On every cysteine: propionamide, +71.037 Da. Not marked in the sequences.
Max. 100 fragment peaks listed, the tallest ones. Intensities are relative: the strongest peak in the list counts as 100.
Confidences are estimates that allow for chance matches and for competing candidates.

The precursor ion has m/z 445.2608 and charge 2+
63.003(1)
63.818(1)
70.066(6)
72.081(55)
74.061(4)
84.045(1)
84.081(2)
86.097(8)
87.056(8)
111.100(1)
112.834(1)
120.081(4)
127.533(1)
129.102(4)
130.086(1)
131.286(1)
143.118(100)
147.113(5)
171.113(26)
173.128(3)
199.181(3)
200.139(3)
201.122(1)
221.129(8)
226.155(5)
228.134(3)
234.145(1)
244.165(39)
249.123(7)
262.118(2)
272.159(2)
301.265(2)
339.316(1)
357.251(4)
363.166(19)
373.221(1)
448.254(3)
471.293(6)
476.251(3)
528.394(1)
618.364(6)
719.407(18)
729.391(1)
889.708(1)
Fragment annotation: 70.066 [Imm-P]; 72.081 [Imm-V]; 74.061 [Imm-T]; 84.081 [Imm-K-NH3]; 86.097 [Imm-L/I]; 87.056 [Imm-N]; 120.081 [Imm-F]; 129.102 [y1-H2O]; 130.086 [y1-NH3]; 143.118 [a2]; 147.113 [y1]; 171.113 [b2]; 173.128 [int. VT-CO]; 200.139 [int. NL-CO]; 201.122 [int. VT]; 221.129 [int. TF-CO]; 226.155 [y2-H2O]; 228.134 [int. NL]; 244.165 [y2]; 249.123 [int. TF]; 262.118 [int. FN]; 272.159 [b3]; 357.251 [y3]; 363.166 [int. TFN]; 471.293 [y4]; 476.251 [int. TFNL]; 618.364 [y5]; 719.407 [y6]
Suggested sequence: AVTFNLPK
Confidence: high, 99%
Close rivals: none
PTMs: none
Formula: C42H68N10O11
Explained intensity: 94%
Bonds covered: 6 of 7
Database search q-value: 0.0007
Order not fixed by the main ion series: A1-V2

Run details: Recorded for this sample: method: Q Exactive HF. The digest was prepared with trypsin. MS2 fragmentation method: HCD.